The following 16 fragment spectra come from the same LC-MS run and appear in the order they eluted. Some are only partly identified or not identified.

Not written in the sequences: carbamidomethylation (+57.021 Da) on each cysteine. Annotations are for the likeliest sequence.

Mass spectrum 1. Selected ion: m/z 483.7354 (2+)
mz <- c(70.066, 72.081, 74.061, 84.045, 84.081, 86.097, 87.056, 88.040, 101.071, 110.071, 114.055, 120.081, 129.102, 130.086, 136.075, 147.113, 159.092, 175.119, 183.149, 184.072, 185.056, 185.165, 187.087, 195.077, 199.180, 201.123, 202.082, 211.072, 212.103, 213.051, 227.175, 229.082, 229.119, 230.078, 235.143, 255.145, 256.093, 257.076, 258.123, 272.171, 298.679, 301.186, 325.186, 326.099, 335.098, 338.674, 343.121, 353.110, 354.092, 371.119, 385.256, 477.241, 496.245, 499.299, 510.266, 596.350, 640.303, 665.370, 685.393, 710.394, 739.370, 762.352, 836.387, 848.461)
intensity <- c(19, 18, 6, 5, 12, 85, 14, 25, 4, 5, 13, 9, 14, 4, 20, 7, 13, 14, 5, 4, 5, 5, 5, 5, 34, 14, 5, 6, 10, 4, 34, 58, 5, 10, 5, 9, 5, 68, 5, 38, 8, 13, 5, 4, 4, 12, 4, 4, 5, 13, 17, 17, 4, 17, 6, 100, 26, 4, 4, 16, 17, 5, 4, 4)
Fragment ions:
mz,ion
175.119,y(1) +R
272.171,y(2) +P
385.256,y(3) +L
499.299,y(4) +N
596.350,y(5) +P
298.679,y(5)^2
710.394,y(6) +N
257.076,b(2) +(+26)-DD
371.119,b(3) +N
255.145,y(2)-17
353.110,b(3)-18
354.092,b(3)-17
114.055,a(1)
229.082,a(2)
343.121,a(3)
202.082,int. DN-28
212.103,int. NP
230.078,int. DN
325.186,int. PNL
70.066,imm(P)
86.097,imm(L/I)
87.056,imm(N)
88.040,imm(D)
Leading candidate: (+26)-DDNPNLPR (0.80)
Observed mass: 965.456 Da

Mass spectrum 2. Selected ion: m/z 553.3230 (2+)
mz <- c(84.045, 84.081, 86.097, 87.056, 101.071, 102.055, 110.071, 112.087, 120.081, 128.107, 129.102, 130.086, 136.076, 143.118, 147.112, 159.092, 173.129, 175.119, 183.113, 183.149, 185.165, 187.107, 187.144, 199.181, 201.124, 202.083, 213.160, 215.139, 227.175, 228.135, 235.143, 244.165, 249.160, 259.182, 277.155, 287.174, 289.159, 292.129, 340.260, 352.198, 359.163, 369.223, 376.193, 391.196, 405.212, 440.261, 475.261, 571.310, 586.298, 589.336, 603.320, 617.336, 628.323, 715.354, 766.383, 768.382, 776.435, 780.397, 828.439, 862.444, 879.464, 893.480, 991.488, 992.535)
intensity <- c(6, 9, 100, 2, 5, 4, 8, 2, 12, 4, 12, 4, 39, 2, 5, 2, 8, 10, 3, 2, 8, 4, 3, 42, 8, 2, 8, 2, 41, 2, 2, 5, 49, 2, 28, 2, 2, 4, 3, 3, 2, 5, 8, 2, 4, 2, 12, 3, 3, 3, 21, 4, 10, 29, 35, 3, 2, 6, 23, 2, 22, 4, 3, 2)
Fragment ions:
mz,ion
175.119,y(1) +R
603.320,y(5)
766.383,y(6) +Y
879.464,y(7) +I
992.535,y(8) +L
227.175,b(2) +LL
340.260,b(3) +I
586.298,y(5)-17
862.444,y(7)-17
199.181,a(2)
249.160,int. IY-28
277.155,int. IY
391.196,int. IYN
86.097,imm(L/I)
87.056,imm(N)
112.087,imm(R-17)
136.076,imm(Y)
Leading candidate: LLIYNVNTR (0.70)
Observed mass: 1104.631 Da

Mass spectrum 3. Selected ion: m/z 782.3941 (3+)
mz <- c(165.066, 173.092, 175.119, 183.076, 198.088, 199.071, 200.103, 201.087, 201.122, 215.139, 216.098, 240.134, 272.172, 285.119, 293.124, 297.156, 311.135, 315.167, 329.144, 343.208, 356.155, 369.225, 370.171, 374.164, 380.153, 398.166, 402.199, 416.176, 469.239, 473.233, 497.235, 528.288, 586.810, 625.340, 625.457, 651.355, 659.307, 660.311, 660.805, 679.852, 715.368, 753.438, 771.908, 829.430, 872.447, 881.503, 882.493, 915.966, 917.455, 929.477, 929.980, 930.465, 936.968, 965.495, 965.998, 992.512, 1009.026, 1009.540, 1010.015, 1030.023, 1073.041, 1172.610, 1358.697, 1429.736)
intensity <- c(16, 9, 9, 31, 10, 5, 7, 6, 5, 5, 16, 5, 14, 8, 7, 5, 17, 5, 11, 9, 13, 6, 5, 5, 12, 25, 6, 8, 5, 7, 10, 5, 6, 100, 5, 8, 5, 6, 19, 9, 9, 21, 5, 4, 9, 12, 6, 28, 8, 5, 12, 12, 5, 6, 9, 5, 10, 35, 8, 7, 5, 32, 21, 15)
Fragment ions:
mz,ion
175.119,y(1) +R
272.172,y(2) +P
343.208,y(3) +A
528.288,y(5) +GQ
625.340,y(6) +P
753.438,y(7) +K
881.503,y(8) +Q
1009.540,y(9) +Q
1172.610,y(10) +Y
586.810,y(10)^2
1358.697,y(11) +W
679.852,y(11)^2
1429.736,y(12) +A
715.368,y(12)^2
771.908,y(13)^2 +L
872.447,y(15)^2 +SN
915.966,y(16)^2 +S
965.495,y(17)^2 +V
1009.026,y(18)^2 +S
1073.041,y(19)^2 +Q
201.087,b(2) +(ac)-AS
329.144,b(3) +Q
416.176,b(4) +S
992.512,y(9)-17
183.076,b(2)-18
311.135,b(3)-18
398.166,b(4)-18
497.235,b(5)-18
173.092,a(2)
198.088,int. SQ-18
200.103,int. QA
216.098,int. SQ
297.156,int. QAP
315.167,int. QSV
402.199,int. SQSV
965.998,y(17)^2 M+1
Leading candidate: (ac)-ASQSVSSNLAWYQQKPGQAPR (0.85)
Mods: acetylation on the N-terminus; Calculated mass: 2344.1560 Da; Precursor mass error: +1.9 ppm; Observed mass: 2344.160 Da

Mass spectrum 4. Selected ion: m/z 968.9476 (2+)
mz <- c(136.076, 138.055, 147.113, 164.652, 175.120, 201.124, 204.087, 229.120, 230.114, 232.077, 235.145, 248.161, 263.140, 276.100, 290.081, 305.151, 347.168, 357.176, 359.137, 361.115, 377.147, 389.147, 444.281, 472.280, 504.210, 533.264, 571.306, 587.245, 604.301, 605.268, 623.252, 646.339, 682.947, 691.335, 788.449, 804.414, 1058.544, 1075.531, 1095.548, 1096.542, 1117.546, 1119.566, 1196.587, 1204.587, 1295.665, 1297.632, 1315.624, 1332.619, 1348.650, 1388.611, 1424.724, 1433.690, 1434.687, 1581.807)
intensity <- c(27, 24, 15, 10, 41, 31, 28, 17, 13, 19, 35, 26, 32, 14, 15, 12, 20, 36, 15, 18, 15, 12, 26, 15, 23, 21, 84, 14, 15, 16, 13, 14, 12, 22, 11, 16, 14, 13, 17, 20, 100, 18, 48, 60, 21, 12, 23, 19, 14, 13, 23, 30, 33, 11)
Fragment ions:
mz,ion
175.120,y(1) +R
347.168,y(3) +GD
533.264,y(5) +SV
604.301,y(6) +A
691.335,y(7) +S
804.414,y(8) +L
1117.546,y(11) +PS(fo)T
1204.587,y(12) +S
1332.619,y(13) +Q
1433.690,y(14) +T
229.120,b(2) +DI
357.176,b(3) +Q
504.210,b(4) +M(ox)
605.268,b(5) +T
1315.624,y(13)-17
587.245,b(5)-18
201.124,a(2)
359.137,int. QM(ox)T-18
377.147,int. QM(ox)T
1434.687,y(14) M+1
Leading candidate: DIQM(ox)TQSPS(fo)TLSASVGDR (0.55) or DIQM(ox)TQSPST(fo)LSASVGDR (0.35)
These differ only in where the modification sits.
Observed mass: 1935.881 Da

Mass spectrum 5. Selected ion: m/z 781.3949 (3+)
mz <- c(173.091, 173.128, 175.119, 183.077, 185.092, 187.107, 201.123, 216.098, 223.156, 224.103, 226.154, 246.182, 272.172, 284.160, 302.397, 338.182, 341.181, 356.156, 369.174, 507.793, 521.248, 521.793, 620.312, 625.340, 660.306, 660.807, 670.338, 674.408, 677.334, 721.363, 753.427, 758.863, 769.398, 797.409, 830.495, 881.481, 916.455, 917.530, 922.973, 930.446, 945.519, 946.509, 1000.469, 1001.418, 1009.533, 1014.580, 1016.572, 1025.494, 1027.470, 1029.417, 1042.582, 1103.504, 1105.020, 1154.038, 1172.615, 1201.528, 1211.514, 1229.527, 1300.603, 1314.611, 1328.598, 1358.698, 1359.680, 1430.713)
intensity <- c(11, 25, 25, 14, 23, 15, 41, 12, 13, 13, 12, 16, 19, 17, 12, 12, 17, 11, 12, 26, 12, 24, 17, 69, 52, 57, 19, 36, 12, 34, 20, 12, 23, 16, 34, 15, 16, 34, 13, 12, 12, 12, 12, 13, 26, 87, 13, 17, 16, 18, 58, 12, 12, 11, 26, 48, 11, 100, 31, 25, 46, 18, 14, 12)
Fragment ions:
mz,ion
246.182,y(2) +VK
173.128,y(3)^2 +V
674.408,y(6) +TEV
830.495,y(8) +GV
917.530,y(9) +S
1014.580,y(10) +P
507.793,y(10)^2
201.123,b(2) +VT
797.409,b(8)
1027.470,b(10) +S(fo)D
1229.527,b(12) +SD
1328.598,b(13) +V
284.160,b(3)-18
1211.514,b(12)-18
1201.528,a(12)
1300.603,a(13)
341.181,int. VPSG
Leading candidate: VTTVASHTS(fo)DSDVPSGVTEVVVK (0.60) or VTTVAS(fo)HTSDSDVPSGVTEVVVK (0.15) or VTTVASHT(fo)SDSDVPSGVTEVVVK (0.10)
These differ only in where the modification sits.
Observed mass: 2341.163 Da

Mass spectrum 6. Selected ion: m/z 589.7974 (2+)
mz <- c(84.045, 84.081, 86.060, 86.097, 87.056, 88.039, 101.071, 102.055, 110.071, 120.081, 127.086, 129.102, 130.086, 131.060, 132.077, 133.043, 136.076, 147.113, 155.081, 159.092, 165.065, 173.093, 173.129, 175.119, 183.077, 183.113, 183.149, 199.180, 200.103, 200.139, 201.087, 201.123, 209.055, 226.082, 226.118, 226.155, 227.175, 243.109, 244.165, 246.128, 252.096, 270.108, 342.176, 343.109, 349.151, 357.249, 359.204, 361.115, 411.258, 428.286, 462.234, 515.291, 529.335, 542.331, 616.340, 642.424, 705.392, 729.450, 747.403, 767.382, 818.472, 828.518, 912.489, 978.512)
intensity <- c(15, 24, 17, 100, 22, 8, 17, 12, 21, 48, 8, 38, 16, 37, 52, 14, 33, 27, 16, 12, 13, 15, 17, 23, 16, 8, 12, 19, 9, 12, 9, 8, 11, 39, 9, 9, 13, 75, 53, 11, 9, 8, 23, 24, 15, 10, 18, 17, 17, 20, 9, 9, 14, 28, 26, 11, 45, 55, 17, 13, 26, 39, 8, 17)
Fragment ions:
mz,ion
147.113,y(1) +K
244.165,y(2) +P
357.249,y(3) +L
542.331,y(5) +GQ
705.392,y(6) +Y
818.472,y(7) +L
978.512,y(8) +C
201.087,b(2) +(ac)-AS
361.115,b(3) +C
129.102,y(1)-18
130.086,y(1)-17
226.155,y(2)-18
183.077,b(2)-18
343.109,b(3)-18
86.060,a(1)
173.093,a(2)
349.151,int. YGQ
462.234,int. LYGQ
84.045,imm(Q-17)
84.081,imm(K-17)
86.097,imm(L/I)
101.071,imm(Q)
133.043,imm(C(cam))
136.076,imm(Y)
Leading candidate: (ac)-ASCLYGQLPK (0.85)
Mods: acetylation on the N-terminus; Calculated mass: 1177.5801 Da; Precursor mass error: +0.1 ppm; Observed mass: 1177.580 Da

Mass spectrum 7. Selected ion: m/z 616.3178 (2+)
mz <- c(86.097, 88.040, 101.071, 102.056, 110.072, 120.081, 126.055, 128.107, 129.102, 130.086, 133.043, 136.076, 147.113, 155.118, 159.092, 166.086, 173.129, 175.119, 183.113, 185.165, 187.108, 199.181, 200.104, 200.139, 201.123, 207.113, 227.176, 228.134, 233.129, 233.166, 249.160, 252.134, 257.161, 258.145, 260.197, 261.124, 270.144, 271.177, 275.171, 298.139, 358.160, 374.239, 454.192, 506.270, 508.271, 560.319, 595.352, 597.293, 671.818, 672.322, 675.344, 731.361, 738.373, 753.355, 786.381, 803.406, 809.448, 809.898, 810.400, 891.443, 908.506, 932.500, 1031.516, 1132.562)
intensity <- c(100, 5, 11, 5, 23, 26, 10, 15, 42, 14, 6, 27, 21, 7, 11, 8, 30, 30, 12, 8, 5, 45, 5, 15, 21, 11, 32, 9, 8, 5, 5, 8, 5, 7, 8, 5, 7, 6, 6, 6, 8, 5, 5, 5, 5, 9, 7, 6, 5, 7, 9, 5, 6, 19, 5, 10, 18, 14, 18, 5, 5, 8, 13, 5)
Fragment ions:
mz,ion
147.113,y(1) +K
275.171,y(2) +Q
374.239,y(3) +V
560.319,y(4) +W
675.344,y(5) +D
803.406,y(6) +Q
1031.516,y(8) +S(fo)I
1132.562,y(9) +T
201.123,b(2) +VT
672.322,b(6)
129.102,y(1)-18
130.086,y(1)-17
257.161,y(2)-18
258.145,y(2)-17
786.381,y(6)-17
183.113,b(2)-18
298.139,b(3)-18
173.129,a(2)
86.097,imm(L/I)
88.040,imm(D)
101.071,imm(Q)
159.092,imm(W)
Leading candidate: VTS(fo)IQDWVQK (0.90)
Mods: formylation on S3; Calculated mass: 1230.6245 Da; Precursor mass error: -2.8 ppm; Observed mass: 1230.621 Da

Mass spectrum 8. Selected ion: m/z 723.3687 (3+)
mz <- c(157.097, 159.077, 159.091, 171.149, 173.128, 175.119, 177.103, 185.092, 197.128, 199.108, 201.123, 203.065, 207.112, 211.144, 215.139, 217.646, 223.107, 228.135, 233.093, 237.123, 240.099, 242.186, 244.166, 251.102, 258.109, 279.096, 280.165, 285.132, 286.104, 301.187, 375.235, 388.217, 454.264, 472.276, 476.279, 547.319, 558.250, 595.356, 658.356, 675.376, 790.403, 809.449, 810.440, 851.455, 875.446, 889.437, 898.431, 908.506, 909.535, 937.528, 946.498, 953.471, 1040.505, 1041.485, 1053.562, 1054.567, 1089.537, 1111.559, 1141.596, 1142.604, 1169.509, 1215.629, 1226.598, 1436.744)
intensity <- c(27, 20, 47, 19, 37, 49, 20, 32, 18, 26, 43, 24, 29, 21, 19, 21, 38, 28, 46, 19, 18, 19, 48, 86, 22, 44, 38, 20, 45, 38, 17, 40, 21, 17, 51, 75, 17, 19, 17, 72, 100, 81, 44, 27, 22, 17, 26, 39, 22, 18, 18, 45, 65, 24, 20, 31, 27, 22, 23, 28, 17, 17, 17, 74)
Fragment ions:
mz,ion
175.119,y(1) +R
375.235,y(3) +SL
476.279,y(4) +T
547.319,y(5) +A
675.376,y(6) +Q
790.403,y(7) +D
953.471,y(8) +Y
1040.505,y(9) +S
1226.598,y(11) +SV
1436.744,y(13) +PL
279.096,b(2) +YD
1215.629,b(11)
658.356,y(6)-17
558.250,b(5)-18
1111.559,b(10)-17
251.102,a(2)
454.264,int. PSLK(fo)
Leading candidate: YDPSLK(fo)PLSVSYDQATSLR (0.50) or YDPS(fo)LKPLSVSYDQATSLR (0.30)
These differ only in where the modification sits.
Observed mass: 2167.084 Da

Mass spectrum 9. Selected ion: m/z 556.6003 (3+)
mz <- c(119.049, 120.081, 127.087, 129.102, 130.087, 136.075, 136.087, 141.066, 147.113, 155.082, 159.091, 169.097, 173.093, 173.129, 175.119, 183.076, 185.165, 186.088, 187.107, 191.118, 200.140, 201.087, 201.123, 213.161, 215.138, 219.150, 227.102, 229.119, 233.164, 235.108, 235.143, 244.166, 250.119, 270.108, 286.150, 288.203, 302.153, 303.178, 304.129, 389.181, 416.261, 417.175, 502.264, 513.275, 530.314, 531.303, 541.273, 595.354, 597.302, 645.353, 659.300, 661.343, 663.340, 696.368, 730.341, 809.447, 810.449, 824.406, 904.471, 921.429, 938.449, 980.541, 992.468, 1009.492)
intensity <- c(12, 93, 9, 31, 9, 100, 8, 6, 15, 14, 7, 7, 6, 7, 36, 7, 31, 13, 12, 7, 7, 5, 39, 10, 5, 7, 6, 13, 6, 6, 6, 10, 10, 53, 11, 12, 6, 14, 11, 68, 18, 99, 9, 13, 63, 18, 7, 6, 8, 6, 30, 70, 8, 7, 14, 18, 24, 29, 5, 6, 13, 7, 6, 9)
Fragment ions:
mz,ion
175.119,y(1) +R
303.178,y(2) +Q
416.261,y(3) +L
661.343,y(5) +MN
824.406,y(6) +Y
938.449,y(7) +N
1009.492,y(8) +A
155.082,b(2) +(+26)-AG
270.108,b(3) +D
417.175,b(4) +F
659.300,b(6) +LE
730.341,b(7) +A
286.150,y(2)-17
513.275,y(4)-17
921.429,y(7)-17
992.468,y(8)-17
127.087,a(2)
389.181,a(4)
173.093,int. EA-28
183.076,int. EA-18
186.088,int. AN
201.087,int. EA
120.081,imm(F)
136.075,imm(Y)
Leading candidate: (+26)-AGDFLEANYMNLQR (0.90)
Mods: an acetaldehyde adduct on the N-terminus; Calculated mass: 1666.7773 Da; Precursor mass error: +1.0 ppm; Observed mass: 1666.779 Da

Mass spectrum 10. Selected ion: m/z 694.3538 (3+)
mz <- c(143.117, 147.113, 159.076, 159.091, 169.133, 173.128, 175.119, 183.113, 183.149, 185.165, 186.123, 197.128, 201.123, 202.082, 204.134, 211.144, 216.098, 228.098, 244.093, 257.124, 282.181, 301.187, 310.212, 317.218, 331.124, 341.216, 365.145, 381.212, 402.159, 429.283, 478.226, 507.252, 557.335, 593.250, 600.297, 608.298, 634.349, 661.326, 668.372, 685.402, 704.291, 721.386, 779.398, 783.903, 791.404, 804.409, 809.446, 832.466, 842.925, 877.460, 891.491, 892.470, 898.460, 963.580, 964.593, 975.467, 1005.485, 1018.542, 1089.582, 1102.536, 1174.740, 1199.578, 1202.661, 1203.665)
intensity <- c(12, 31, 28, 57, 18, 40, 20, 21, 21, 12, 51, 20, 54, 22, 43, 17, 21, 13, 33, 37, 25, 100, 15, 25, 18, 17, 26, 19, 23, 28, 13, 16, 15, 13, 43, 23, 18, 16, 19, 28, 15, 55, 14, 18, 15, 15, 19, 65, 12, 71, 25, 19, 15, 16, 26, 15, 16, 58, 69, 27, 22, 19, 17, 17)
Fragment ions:
mz,ion
147.113,y(1) +K
204.134,y(2) +G
301.187,y(3) +P
429.283,y(4) +K
557.335,y(5) +Q
685.402,y(6) +Q
159.076,b(2) +AS
661.326,b(7)
186.123,y(2)-18
668.372,y(6)-17
159.091,imm(W)
Leading candidate: ASQSISSWLAW(ox)YQQKPGK (0.20) or ASQSISSW(ox)LAWYQQKPGK (0.15)
These differ only in where the modification sits.
Observed mass: 2080.040 Da

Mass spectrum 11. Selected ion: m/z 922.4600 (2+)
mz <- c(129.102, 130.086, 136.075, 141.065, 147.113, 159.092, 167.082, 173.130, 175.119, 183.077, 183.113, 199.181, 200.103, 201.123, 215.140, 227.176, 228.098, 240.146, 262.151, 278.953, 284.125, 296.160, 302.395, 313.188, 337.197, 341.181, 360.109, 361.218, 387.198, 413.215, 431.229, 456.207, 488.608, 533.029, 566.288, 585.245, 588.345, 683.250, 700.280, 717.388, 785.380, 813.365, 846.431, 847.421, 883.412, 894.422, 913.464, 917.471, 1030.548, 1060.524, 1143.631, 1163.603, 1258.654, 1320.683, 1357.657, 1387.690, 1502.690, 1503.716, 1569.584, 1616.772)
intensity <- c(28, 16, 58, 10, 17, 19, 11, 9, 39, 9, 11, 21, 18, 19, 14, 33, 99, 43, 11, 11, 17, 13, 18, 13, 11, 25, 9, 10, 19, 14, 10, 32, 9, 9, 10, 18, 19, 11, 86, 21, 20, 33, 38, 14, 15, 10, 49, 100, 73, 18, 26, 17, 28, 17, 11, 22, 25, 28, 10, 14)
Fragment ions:
mz,ion
175.119,y(1) +R
262.151,y(2) +S
917.471,y(8)
1030.548,y(9) +L
1503.716,y(13)
141.065,b(1) +(+26)-N
228.098,b(2) +S
341.181,b(3) +I
200.103,a(2)
313.188,a(3)
913.464,precursor-18^2
Leading candidate: (+26)-NSISDDRLETQSLPSR (0.35)
Observed mass: 1842.905 Da

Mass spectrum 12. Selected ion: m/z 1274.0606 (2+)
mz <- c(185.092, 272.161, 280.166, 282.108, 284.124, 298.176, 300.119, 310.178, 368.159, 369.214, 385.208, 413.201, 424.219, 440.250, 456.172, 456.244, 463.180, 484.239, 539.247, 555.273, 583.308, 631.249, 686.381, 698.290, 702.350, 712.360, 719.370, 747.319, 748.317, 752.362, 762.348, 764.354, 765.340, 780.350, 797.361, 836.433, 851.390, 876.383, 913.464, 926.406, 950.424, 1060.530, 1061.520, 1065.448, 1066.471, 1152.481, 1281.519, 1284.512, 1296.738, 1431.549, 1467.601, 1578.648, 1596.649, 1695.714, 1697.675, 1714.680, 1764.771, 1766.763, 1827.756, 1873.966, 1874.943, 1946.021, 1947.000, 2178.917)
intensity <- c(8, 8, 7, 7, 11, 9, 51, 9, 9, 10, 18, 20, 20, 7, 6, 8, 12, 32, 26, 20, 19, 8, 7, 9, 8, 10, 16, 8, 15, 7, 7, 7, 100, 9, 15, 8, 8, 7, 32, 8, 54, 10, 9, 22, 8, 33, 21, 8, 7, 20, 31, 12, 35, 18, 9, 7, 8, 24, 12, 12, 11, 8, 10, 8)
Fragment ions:
mz,ion
698.290,b(6)
797.361,b(7) +V
926.406,b(8) +E
1284.512,b(11) +NDE
1431.549,b(12) +M(ox)
1714.680,b(15) +PAD
1827.756,b(16) +L
702.350,y(7)-18
2178.917,b(20)-17
Leading candidate: SHCIAEVENDEM(ox)PADLPSLAADF (0.85)
Mods: oxidation on M12; Calculated mass: 2546.0941 Da; Precursor mass error: +4.9 ppm; Observed mass: 2546.107 Da; Peptide ends: one end was not made by the enzyme

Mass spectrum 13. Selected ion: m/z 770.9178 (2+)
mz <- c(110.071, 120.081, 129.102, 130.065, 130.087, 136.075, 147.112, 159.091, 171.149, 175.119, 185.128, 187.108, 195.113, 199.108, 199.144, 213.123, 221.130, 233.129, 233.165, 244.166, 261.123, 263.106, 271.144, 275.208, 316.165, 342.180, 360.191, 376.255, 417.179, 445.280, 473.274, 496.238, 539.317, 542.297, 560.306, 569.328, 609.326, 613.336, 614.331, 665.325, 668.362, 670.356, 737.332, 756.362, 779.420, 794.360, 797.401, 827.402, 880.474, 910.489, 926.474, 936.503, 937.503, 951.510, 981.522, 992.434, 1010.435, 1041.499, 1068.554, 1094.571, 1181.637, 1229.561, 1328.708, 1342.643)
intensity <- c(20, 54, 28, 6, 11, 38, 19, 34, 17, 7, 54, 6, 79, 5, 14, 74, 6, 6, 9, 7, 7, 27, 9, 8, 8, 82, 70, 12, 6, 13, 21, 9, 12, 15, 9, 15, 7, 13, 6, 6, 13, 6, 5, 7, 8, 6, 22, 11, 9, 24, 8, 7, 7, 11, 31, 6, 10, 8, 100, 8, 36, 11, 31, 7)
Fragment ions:
mz,ion
147.112,y(1) +K
275.208,y(2) +K
376.255,y(3) +T
539.317,y(4) +Y
668.362,y(5) +E
797.401,y(6) +E
910.489,y(7) +L
981.522,y(8) +A
1068.554,y(9) +S
1181.637,y(10) +L
1328.708,y(11) +F
213.123,b(2) +(+26)-VS
360.191,b(3) +F
473.274,b(4) +L
560.306,b(5) +S
129.102,y(1)-18
130.087,y(1)-17
195.113,b(2)-18
342.180,b(3)-18
542.297,b(5)-18
613.336,b(6)-18
185.128,a(2)
445.280,a(4)
120.081,imm(F)
136.075,imm(Y)
Leading candidate: (+26)-VSFLSALEEYTKK (0.90)
Mods: an acetaldehyde adduct on the N-terminus; Calculated mass: 1539.8185 Da; Precursor mass error: +1.7 ppm; Observed mass: 1539.821 Da

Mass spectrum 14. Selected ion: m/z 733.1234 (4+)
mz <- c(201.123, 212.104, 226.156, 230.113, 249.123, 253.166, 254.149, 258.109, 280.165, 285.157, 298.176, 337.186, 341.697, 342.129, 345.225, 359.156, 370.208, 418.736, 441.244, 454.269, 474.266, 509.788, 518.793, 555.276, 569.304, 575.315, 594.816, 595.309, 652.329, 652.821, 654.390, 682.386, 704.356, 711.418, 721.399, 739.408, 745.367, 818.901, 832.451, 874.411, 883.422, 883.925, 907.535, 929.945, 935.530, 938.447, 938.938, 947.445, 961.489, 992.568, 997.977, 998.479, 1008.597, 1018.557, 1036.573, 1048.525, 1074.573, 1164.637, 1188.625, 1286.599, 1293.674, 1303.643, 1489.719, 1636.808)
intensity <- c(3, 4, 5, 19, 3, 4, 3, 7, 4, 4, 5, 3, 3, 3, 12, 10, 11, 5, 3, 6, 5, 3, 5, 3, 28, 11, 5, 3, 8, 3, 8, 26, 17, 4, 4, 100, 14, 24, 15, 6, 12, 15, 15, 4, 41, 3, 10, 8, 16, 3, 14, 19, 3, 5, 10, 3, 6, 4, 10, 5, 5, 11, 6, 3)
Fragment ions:
mz,ion
345.225,y(3) +GLR
474.266,y(4) +E
575.315,y(5) +T
704.356,y(6) +E
832.451,y(7) +K
961.489,y(8) +E
1074.573,y(9) +L
1188.625,y(10) +N
594.816,y(10)^2
1303.643,y(11) +D
652.329,y(11)^2
1489.719,y(12) +W
745.367,y(12)^2
1636.808,y(13) +F
818.901,y(13)^2
883.422,y(14)^2 +E
947.445,y(15)^2 +Q
997.977,y(16)^2 +T
441.244,b(3) +(ac)-LRE
569.304,b(4) +Q
285.157,b(4)^2
682.386,b(5) +L
341.697,b(5)^2
739.408,b(6) +G
370.208,b(6)^2
418.736,b(7)^2 +P
935.530,b(8) +V
1036.573,b(9) +T
518.793,b(9)^2
1164.637,b(10) +Q
1293.674,b(11) +E
874.411,y(14)-18^2
938.447,y(15)-18^2
938.938,y(15)-17^2
721.399,b(6)-18
1018.557,b(9)-18
509.788,b(9)-18^2
654.390,a(5)
711.418,a(6)
907.535,a(8)
201.123,int. VT
212.104,int. TQ-18
230.113,int. TQ
254.149,int. GPV
258.109,int. EQ
280.165,int. PVT-18
298.176,int. PVT
359.156,int. TQE
555.276,int. PVTQE
883.925,y(14)^2 M+1
998.479,y(16)^2 M+1
Leading candidate: (ac)-LREQLGPVTQEFWDNLEKETEGLR (0.85)
Mods: acetylation on the N-terminus; Calculated mass: 2928.4618 Da; Precursor mass error: +0.9 ppm; Observed mass: 2928.464 Da

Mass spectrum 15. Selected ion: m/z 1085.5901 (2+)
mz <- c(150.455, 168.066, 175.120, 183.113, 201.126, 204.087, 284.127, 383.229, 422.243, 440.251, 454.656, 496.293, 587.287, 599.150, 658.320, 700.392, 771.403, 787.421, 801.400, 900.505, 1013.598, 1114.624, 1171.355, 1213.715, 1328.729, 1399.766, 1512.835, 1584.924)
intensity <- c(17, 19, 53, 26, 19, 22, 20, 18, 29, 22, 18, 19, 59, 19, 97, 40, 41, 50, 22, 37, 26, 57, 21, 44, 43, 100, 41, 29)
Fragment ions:
mz,ion
175.120,y(1) +R
496.293,y(4) +HAL
700.392,y(6) +GF
787.421,y(7) +S
900.505,y(8) +L
1013.598,y(9) +L
1114.624,y(10) +T
1213.715,y(11) +V
1328.729,y(12) +D
1399.766,y(13) +A
1512.835,y(14) +I
183.113,b(2) +(+26)-VG
383.229,b(4) +LS
440.251,b(5) +G
587.287,b(6) +M(ox)
658.320,b(7) +A
771.403,b(8) +I
422.243,b(5)-18
Leading candidate: (+26)-VGLSGM(ox)AIADVTLLSGFHALR (0.90)
Mods: an acetaldehyde adduct on the N-terminus and oxidation on M6; Calculated mass: 2169.1616 Da; Precursor mass error: +1.9 ppm; Observed mass: 2169.166 Da

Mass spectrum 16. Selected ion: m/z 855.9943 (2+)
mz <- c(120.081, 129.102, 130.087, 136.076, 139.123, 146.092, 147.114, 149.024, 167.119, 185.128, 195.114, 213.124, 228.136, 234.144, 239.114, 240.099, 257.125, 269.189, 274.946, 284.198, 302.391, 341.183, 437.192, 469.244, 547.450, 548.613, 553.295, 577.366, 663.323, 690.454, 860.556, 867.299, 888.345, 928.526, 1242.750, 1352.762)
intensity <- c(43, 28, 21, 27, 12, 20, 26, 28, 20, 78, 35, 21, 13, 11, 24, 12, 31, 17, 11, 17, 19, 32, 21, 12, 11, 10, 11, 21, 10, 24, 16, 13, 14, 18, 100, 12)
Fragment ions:
mz,ion
147.114,y(1) +K
577.366,y(5)
690.454,y(6) +L
860.556,y(8) +AV
1242.750,y(12)
213.124,b(2) +(ac)-AV
341.183,b(3) +Q
469.244,b(4) +Q
129.102,y(1)-18
130.087,y(1)-17
195.114,b(2)-18
185.128,a(2)
228.136,int. VQ
257.125,int. QQ
284.198,int. LAV
553.295,int. PDGLAV
120.081,imm(F)
Leading candidate: (ac)-AVQQPDGLAVLGIFLK (0.35)
Observed mass: 1709.974 Da

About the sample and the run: The sample comes from Homo sapiens. Experimental condition: material: wound fluid; clinical group: fingertip amputation wound; treatment: silicone finger cap. Proteins were cut into peptides with trypsin. Instrument: Q Exactive HF.